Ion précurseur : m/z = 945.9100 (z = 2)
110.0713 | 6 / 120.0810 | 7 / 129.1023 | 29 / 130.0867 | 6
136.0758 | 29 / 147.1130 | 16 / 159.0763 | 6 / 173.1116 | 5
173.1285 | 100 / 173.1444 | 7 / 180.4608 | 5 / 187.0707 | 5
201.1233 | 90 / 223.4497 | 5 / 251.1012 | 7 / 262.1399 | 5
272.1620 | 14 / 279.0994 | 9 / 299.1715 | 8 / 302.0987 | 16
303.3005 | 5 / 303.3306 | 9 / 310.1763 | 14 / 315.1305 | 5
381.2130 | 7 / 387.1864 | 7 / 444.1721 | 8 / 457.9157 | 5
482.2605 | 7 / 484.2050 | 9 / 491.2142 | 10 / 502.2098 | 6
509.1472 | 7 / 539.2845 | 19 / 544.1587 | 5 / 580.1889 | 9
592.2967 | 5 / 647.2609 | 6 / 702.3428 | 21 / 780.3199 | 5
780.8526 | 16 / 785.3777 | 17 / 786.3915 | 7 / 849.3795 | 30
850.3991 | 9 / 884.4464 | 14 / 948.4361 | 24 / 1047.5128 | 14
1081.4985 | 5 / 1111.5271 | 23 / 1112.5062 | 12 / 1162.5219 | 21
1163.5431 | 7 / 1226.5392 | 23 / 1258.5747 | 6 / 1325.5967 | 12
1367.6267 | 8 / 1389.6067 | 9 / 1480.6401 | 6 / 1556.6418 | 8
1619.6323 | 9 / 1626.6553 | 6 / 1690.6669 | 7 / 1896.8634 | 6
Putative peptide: SLADDYDYVM[Oxidation]YGTAYK (99%)
PTMs: oxidation on M10; Chemical formula: C85H119N17O30S; Intensity explained: 73%; Backbone bonds with an ion: 14 of 15; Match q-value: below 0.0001; Measured neutral mass: 1889.805 Da; Order not fixed by the main ion series: S1-L2
Peak identities:
y(1) 147.1130
y(2) 310.1763
y(3) 381.2130
y(4) 482.2605
y(5) 539.2845
y(6) 702.3428
y(7) 849.3795
y(8) 948.4361
y(9) 1111.5271
y(10) 1226.5392
y(11) 1389.6067
y(13) 1619.6323
y(14) 1690.6669
b(2) 201.1233
b(3) 272.1620
b(4) 387.1864
b(5) 502.2098
b(7) 780.3199
y(1)-18 129.1023
y(1)-17 130.0867
y(7)-64 785.3777
y(8)-64 884.4464
y(9)-64 1047.5128
y(11)-64 1325.5967
b(5)-18 484.2050
b(6)-18 647.2609
a(2) 173.1285
int. GT 159.0763
int. AD 187.0707
int. DY-28 251.1012
int. DY 279.0994
int. ADD 302.0987
int. DDYD 509.1472
imm Y 136.0758

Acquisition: Proteins were cut into peptides with trypsin. The peptide ions were fragmented by HCD.